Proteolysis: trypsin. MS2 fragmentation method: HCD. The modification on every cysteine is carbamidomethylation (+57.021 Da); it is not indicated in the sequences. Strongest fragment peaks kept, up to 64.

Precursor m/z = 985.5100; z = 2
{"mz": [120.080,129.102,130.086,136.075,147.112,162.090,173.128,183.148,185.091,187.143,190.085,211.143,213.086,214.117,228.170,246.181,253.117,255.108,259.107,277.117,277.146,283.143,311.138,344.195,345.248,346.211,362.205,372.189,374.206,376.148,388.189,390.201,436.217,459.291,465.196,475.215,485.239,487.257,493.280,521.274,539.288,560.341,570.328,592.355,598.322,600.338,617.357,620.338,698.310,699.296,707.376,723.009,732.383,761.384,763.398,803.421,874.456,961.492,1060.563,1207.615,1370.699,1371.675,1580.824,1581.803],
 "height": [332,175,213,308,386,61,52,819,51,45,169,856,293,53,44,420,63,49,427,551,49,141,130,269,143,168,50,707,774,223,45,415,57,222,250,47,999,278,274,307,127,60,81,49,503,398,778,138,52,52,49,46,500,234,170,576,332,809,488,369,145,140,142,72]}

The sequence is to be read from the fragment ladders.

The precursor sits at m/z 985.5100 with charge 2+, so the neutral mass is 1969.005 Da.

From the C-terminus, the y series, with water plus one proton (19.018) as its origin:
y1 147.112: +128.094 = K
y2 246.181: +99.069 = V
y3 345.248: +99.067 = V
y4 459.291: +114.043 = N
y5 560.341: +101.050 = T
y6 617.357: +57.016 = G
y7 732.383: +115.026 = D
y8 803.421: +71.038 = A
y9 874.456: +71.035 = A
y10 961.492: +87.036 = S
y11 1060.563: +99.071 = V
y12 1207.615: +147.052 = F
y(n) 1580.824: +373.209 = a gap, left open
What remains between the final y ion and the whole peptide (MH+)? 389.19 = a gap, left open

Reading the b ions from the N-terminus, with a proton (1.007) as the start:
b1 190.085: +189.078 = F with the terminal +42.01
b2 277.117: +87.032 = S
b3 390.201: +113.084 = L/I
b4 487.257: +97.056 = P
b5 600.338: +113.081 = L/I
b6 763.398: +163.060 = Y

(+42.01)-FSLPLYFVSAADGTNVVK matches; calculated mass 1969.020 Da. Note that the steps do not separate L from I.

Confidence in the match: 0.99
Explained peaks: immonium F at 120.080, y_1-H2O at 129.102, y_1-NH3 at 130.086, immonium Y at 136.075, y_1 at 147.112, a_1 at 162.090, internal LP-CO at 183.148, b_1 at 190.085, internal LP at 211.143, internal NV at 214.117, y_2-H2O at 228.170, y_2 at 246.181, b_2-H2O at 259.107, b_2 at 277.117, internal YF-CO at 283.143, internal YF at 311.138, y_3 at 345.248, a_3 at 362.205, b_3-H2O at 372.189, internal PLY at 374.206, b_3 at 390.201, y_4 at 459.291, b_4 at 487.257, internal PLYF at 521.274, y_5 at 560.341, b_5 at 600.338, y_6 at 617.357, internal PLYFV at 620.338, internal PLYFVS at 707.376, y_7 at 732.383, b_6 at 763.398, y_8 at 803.421, y_9 at 874.456, y_10 at 961.492, y_11 at 1060.563, y_12 at 1207.615, y_13 at 1370.699, y_15 at 1580.824